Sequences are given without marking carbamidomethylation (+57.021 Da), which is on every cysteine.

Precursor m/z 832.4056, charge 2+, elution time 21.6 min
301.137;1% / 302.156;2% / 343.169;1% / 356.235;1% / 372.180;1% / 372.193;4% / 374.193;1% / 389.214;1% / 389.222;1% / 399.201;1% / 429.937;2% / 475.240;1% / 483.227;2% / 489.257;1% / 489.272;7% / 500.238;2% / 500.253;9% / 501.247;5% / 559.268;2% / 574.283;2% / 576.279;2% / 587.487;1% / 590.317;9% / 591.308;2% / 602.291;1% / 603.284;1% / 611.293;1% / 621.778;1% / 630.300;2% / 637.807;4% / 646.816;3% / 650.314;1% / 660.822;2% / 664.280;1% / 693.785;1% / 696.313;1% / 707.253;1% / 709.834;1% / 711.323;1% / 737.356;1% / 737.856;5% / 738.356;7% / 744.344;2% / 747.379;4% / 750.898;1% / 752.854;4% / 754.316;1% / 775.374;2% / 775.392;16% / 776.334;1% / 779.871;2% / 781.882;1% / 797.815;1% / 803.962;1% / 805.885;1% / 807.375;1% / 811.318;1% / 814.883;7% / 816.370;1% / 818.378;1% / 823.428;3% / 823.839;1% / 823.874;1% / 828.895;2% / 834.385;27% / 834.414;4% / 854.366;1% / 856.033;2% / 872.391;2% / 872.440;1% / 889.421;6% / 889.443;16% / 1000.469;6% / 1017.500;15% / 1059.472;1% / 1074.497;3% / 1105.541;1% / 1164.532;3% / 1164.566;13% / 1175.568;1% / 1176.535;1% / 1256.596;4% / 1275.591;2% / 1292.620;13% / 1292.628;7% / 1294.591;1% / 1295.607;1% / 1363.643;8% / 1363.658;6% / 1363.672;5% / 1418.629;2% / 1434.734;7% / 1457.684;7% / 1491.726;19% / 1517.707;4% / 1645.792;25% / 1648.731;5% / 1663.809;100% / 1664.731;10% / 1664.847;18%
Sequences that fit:
  TAQAQFQNGQTDQVK: 99%
Chemical formula: C69H110N22O26
Calculated mass: 1662.7962 Da
Intensity explained: 57%
Cleavages seen: 12 of 14
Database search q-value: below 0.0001
Observed mass: 1662.797 Da
Stretches of unproven order: G9-Q10, D12-Q13
Ions assigned: [(372.19, "b4"), (399.20, "int. AQAQ"), (483.23, "b5-NH3"), (489.27, "y4"), (500.25, "b5"), (574.28, "y10-NH3++"), (590.32, "y5"), (630.30, "b6-NH3"), (637.81, "y11-H2O++"), (646.82, "y11++"), (737.36, "y13-H2O++"), (737.86, "y13-NH3++"), (738.36, "y13-NH3++ iso1"), (747.38, "a7"), (775.37, "b7"), (775.39, "y7"), (781.88, "y14++"), (872.39, "b8-NH3"), (889.42, "b8"), (889.44, "y8"), (1000.47, "y9-NH3"), (1017.50, "y9"), (1074.50, "b10"), (1164.57, "y10"), (1275.59, "y11-NH3"), (1292.62, "y11"), (1363.66, "y12"), (1418.63, "b13"), (1491.73, "y13"), (1517.71, "b14"), (1663.81, "p")]

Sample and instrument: The material is from Chryseobacterium nematophagum. Recorded for this sample: material: culture supernatant (secreted proteins); genotype: wild type; time: overnight culture; extract: TCA precipitation. Peptides were generated by digestion with trypsin. Spectra were acquired on timsTOF HT.